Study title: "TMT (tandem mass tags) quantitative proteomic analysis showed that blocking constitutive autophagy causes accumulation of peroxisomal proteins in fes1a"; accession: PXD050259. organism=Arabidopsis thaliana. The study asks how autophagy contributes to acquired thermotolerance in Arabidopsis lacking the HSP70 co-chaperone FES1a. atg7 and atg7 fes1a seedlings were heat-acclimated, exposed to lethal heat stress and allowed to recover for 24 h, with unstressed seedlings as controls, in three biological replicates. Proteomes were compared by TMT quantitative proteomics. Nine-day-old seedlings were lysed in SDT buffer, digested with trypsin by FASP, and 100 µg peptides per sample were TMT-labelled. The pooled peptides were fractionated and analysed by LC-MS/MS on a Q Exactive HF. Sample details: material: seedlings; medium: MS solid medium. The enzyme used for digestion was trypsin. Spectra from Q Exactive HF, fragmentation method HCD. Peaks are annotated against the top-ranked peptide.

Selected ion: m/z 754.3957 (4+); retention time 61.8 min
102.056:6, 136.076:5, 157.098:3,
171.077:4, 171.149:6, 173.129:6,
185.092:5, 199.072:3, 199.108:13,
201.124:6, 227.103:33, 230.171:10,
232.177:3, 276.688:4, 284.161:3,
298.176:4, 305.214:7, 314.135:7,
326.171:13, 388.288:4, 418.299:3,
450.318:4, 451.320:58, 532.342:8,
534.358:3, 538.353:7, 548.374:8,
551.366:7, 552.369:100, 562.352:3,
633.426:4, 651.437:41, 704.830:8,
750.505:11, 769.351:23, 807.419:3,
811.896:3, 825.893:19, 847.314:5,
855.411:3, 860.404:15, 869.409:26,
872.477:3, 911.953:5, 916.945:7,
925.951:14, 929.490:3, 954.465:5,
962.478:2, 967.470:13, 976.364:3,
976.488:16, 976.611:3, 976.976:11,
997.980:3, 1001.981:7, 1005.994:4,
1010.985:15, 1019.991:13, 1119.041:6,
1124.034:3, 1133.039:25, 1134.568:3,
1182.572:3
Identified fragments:
a1+: 102.056
int(SP-CO): 157.098
int(LS-CO): 173.129
int(SP): 185.092
b2-H2O+: 199.072
int(PE-CO): 199.108
int(LS): 201.124
int(PE): 227.103
y2++: 276.688
whole tag: 305.214
int(SPE): 314.135
int(PEV): 326.171
y1+: 451.320
y2-H2O+: 534.358
y2+: 552.369
int(EK(tmtpro)): 562.352
y3-H2O+: 633.426
y3+: 651.437
b9++: 704.830
y4+: 750.505
b10++: 769.351
b11++: 825.893
b7+: 847.314
b12-H2O++: 860.404
b12++: 869.409
b13-H2O++: 916.945
b13++: 925.951
b14-H2O++: 967.470
b15-H2O++: 1010.985
b15++: 1019.991
b17-H2O++: 1124.034
b17++: 1133.039
b18++: 1182.572
First choice: (ac)-SSDDERDEK(tmtpro)ELSLTSPEVVTK(tmtpro) 99%
Modifications: acetylation on the N-terminus, a TMTpro tag on K9 and a TMTpro tag on K21
Formula: C115[13C]14H214N28[15N]4O49
Error: -1.7 ppm
Matched intensity: 77%
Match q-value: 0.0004
Protein's organism: Arabidopsis thaliana
Order taken from the database: S1-D7, E8-K9, T14-S15, P16-E17